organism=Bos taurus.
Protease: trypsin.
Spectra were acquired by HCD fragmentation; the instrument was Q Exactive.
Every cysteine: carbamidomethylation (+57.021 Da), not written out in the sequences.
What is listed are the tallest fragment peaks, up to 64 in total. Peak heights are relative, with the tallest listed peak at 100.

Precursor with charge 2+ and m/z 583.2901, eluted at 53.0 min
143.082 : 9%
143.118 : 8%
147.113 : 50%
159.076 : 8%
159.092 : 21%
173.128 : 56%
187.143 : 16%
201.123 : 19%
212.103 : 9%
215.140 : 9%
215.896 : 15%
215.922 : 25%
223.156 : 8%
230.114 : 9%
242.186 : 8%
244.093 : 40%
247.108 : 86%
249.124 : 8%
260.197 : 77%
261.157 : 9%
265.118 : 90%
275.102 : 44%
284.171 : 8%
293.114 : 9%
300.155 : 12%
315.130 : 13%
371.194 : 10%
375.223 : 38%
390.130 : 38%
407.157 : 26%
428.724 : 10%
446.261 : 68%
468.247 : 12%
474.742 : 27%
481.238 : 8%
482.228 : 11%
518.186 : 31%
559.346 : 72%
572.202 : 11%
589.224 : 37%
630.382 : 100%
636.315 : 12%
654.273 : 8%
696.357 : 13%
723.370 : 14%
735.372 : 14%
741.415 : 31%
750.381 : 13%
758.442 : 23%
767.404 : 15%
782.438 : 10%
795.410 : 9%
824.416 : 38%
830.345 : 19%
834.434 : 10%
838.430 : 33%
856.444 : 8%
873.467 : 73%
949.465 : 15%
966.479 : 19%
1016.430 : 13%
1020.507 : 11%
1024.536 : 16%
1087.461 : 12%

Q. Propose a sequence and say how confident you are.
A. EYDQALADLK, probability 99%

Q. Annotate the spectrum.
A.
147.113 → y1
242.186 → y2-H2O
244.093 → internal-DQ
260.197 → y2
265.118 → a2
275.102 → b2-H2O
293.114 → b2
300.155 → internal-LAD
315.130 → internal-DQA
371.194 → internal-ALAD
375.223 → y3
390.130 → b3-H2O
407.157 → internal-YDQ
428.724 → y8-NH3 2+
446.261 → y4
518.186 → b4-H2O
559.346 → y5
589.224 → b5-H2O
630.382 → y6
741.415 → y7-NH3
758.442 → y7
856.444 → y8-NH3
873.467 → y8

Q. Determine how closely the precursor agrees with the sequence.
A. Theory gives m/z 583.2904; the error is then -0.5 ppm.

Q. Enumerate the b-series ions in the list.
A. b2.

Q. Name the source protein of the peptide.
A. Peptidyl-prolyl cis-trans isomerase D (PPID, P26882), residues 322 to 331.